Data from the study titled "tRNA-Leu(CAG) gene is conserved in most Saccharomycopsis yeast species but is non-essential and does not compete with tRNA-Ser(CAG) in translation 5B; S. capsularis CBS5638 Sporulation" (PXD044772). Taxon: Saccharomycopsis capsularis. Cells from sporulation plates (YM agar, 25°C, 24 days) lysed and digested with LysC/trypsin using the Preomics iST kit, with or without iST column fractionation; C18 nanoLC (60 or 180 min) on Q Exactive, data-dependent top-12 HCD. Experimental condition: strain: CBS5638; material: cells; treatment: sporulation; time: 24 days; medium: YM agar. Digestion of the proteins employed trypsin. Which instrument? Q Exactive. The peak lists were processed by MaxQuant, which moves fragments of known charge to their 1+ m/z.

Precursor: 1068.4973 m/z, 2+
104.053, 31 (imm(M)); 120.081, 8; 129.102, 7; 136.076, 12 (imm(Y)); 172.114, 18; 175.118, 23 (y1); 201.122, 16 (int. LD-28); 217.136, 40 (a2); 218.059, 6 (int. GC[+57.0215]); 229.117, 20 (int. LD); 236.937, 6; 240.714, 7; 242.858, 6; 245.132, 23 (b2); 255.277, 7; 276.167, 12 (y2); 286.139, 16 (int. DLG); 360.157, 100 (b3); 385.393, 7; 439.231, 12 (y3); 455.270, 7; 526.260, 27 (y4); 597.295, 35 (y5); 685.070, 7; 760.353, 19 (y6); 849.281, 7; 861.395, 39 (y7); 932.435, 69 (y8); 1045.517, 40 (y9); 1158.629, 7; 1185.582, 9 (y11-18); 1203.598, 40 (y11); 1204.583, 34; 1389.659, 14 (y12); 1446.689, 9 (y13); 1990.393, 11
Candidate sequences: {"MLDLGC[+57.0215]GWGTLATYASYTR": "99%"}
Mods: carbamidomethylation on C6 | Molecular formula: C94H142N24O29S2 | Error: -0.7 ppm | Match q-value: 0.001 | From protein: sphingolipid C(9)-methyltransferase (DASC09_027870, A0AAV5QLG9) | Residues: 253-271 | Neutral mass: 2134.980 Da